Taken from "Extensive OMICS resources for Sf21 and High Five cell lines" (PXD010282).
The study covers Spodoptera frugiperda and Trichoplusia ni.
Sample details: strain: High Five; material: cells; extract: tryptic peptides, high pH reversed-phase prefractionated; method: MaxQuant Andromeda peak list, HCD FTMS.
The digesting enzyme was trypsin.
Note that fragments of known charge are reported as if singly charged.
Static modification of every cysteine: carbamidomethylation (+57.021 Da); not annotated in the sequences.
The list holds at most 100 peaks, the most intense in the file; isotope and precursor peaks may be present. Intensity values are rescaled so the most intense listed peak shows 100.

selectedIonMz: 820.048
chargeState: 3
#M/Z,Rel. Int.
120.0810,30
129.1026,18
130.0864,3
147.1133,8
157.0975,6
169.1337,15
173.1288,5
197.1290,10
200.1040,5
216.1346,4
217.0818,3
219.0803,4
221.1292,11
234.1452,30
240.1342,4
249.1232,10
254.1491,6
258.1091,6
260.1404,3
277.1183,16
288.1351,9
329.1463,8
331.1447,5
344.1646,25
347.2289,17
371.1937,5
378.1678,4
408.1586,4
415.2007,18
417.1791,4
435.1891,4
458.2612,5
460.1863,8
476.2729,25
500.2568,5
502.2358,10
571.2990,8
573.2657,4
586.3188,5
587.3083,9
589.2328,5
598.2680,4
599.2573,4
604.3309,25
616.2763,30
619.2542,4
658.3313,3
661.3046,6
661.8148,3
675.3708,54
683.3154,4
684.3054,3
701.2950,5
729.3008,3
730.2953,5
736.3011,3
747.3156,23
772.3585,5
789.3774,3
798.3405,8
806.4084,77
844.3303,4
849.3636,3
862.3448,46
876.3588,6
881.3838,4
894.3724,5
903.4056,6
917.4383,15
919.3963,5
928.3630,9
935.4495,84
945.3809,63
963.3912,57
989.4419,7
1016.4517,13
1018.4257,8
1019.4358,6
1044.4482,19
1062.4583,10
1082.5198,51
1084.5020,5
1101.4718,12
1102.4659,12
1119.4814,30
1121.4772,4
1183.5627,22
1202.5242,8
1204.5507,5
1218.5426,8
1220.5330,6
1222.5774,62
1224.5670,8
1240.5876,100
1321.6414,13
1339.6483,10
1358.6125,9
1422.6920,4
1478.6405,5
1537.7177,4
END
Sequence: GVPVM[Oxidation]ASNMDTVGTFEMAQELSK (confidence 99%)
Modifications: oxidation on M5
Intensity explained: 73%
Protein: GMP reductase (LOC113494314, A0A7E5VJD3)
Order not fixed by the main ion series: G1-V2, V4-M5
Labelled peaks: 147.1133 [y1]; 234.1452 [y2]; 347.2289 [y3]; 476.2729 [y4]; 604.3309 [y5]; 675.3708 [y6]; 806.4084 [y7]; 935.4495 [y8]; 1082.5198 [y9]; 1183.5627 [y10]; 1240.5876 [y11]; 1339.6483 [y12]; 157.0975 [b2]; 254.1491 [b3]; 500.2568 [b5]; 571.2990 [b6]; 658.3313 [b7]; 772.3585 [b8]; 903.4056 [b9]; 1018.4257 [b10]; 1119.4814 [b11]; 1218.5426 [b12]; 130.0864 [y1-NH3]; 216.1346 [y2-H2O]; 458.2612 [y4-H2O]; 586.3188 [y5-H2O]; 587.3083 [y5-NH3]; 789.3774 [y7-NH3]; 917.4383 [y8-H2O]; 1222.5774 [y11-H2O]; 1321.6414 [y12-H2O]; 661.8148 [y12-NH3++]; 1422.6920 [y13-H2O]; 1537.7177 [y14-H2O]; 1044.4482 [y19-H2O++]; 1101.4718 [b11-H2O]; 1102.4659 [b11-NH3]; 1358.6125 [b14-H2O]; 129.1026 [a2]; 169.1337 [internal VP-CO]; 197.1290 [internal VP]; 200.1040 [internal AQ]; 217.0818 [internal DT]; 219.0803 [internal M[Oxidation]A]; 221.1292 [internal TF-CO]; 249.1232 [internal TF]; 258.1091 [internal QE]; 277.1183 [internal FE]; 329.1463 [internal AQE]; 331.1447 [internal MAQ]; 344.1646 [internal PVM[Oxidation]]; 371.1937 [internal QEL]; 378.1678 [internal TFE]; 408.1586 [internal FEM]; 415.2007 [internal PVM[Oxidation]A]; 435.1891 [internal GTFE]; 460.1863 [internal EMAQ]; 502.2358 [internal PVM[Oxidation]AS]; 616.2763 [internal PVM[Oxidation]ASN]; 120.0810 [immonium F]; 1019.4358 [b10 13C]